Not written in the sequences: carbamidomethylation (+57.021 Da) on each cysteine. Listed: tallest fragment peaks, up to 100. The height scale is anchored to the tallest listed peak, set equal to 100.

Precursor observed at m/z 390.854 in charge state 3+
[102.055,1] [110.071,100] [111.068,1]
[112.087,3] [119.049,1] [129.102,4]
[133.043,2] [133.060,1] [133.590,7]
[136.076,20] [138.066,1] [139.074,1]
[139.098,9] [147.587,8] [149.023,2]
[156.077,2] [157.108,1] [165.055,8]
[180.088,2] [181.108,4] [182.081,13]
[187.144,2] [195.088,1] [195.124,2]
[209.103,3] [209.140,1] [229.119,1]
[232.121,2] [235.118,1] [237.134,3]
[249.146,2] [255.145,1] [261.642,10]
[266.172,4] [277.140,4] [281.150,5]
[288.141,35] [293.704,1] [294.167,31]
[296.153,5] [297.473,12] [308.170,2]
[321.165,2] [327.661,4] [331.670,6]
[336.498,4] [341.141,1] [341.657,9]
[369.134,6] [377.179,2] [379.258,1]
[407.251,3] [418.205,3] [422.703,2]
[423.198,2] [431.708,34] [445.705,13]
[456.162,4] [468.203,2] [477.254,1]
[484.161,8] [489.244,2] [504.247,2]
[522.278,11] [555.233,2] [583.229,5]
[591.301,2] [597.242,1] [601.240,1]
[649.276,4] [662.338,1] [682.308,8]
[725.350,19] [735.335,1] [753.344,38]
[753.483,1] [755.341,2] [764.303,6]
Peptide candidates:
- RHIDCAHVY 99%
PTMs: only the fixed ones
Formula: C50H75N17O14S
Share of listed intensity explained: 66%
Bond coverage: 7 of 8
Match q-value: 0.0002
Source protein: Aldo-keto reductase family 1 member B1 (AKR1B1, P15121)
Protein positions: 41-49
Organism: Homo sapiens
Measured neutral mass: 1169.540 Da
Order not fixed by the main ion series: R1-H2
Fragment matches:
110.071 H immonium
112.087 R-NH3 immonium
133.043 C(cam) immonium
136.076 Y immonium
139.074 b2-NH3++
147.587 b2++
181.108 internal AH-CO
182.081 y1
195.124 b3-H2O++
209.103 internal AH
209.140 internal HV-CO
229.119 internal ID
237.134 internal HV
261.642 b4++
266.172 a2
277.140 b2-NH3
281.150 y2
294.167 b2
308.170 internal AHV
341.657 b5++
369.134 internal CAH
377.179 b6++
379.258 a3
407.251 b3
418.205 y3
445.705 b7++
468.203 internal CAHV
484.161 internal DCAH
489.244 y4
522.278 b4
649.276 y5
682.308 b5
725.350 a6
735.335 b6-H2O
753.344 b6
764.303 y6

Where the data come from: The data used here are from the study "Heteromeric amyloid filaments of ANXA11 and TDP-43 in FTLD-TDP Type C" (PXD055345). The specimen is from Homo sapiens. Sample details: material: prefrontal cortex, sarkosyl-insoluble filament extract; clinical group: FTLD-TDP type C; extract: sarkosyl-insoluble, chymotrypsin digest; fraction: 1. Peptides were generated by digestion with chymotrypsin. Tandem mass spectra were obtained on Q Exactive Plus by means of HCD fragmentation.